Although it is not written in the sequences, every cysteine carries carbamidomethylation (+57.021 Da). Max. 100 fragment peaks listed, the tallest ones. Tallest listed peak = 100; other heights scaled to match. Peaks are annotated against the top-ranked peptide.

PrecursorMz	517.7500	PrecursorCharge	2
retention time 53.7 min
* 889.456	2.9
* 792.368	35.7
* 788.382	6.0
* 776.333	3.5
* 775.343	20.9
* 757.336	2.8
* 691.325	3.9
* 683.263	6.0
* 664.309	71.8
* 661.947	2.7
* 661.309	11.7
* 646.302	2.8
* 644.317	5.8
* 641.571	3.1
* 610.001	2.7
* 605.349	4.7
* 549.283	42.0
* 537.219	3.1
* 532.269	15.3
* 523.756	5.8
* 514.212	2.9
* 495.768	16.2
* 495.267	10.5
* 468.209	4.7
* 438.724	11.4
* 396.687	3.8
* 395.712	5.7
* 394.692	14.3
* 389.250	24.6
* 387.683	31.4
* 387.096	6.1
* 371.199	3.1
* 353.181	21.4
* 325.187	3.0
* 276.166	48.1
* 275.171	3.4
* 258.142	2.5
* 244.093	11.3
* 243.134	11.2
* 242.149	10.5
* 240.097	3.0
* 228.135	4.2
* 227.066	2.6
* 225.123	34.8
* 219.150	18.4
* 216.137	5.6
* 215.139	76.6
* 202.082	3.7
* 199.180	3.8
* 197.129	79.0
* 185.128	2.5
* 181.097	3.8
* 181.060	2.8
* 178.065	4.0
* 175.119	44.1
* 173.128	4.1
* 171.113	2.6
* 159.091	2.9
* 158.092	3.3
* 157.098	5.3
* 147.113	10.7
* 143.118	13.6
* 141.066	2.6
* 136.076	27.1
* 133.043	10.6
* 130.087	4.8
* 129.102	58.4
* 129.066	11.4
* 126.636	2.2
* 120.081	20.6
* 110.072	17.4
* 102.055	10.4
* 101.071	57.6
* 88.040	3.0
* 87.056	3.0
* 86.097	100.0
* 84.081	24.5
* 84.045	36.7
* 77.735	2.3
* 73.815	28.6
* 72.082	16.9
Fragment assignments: imm(E-H2O) (84.045), imm(L/I) (86.097), imm(D) (88.040), imm(Q) (101.071), a1 (102.055), imm(C(cam)) (133.043), y1-NH3 (158.092), y1 (175.119), a2 (215.139), b2-H2O (225.123), internal LQ (242.149), b2 (243.134), internal QD (244.093), y2 (276.166), b3-H2O (353.181), y6-H2O^2 (387.683), y3 (389.250), y6^2 (396.687), b4-H2O (468.209), y4 (549.283), y5-H2O (646.302), y5 (664.309), y6-NH3 (775.343), y6 (792.368)
Top candidate: ELQDCLTR
P(correct): 99%
Elemental formula: C41H71N13O16S; Calculated monoisotopic mass: 1033.4862 Da; Precursor error: -0.8 ppm; Explained intensity: 57%; Cleavages seen: 6 of 7; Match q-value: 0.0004; Taxon: Nematostella vectensis; Neutral mass: 1033.485 Da; Residues whose order the peaks leave open: E1-L2

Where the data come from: The material is from Nematostella vectensis. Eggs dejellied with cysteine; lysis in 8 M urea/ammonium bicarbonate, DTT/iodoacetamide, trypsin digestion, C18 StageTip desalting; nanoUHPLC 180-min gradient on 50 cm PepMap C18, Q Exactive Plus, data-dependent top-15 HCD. Enzyme: trypsin. The experiment used HCD for fragmentation.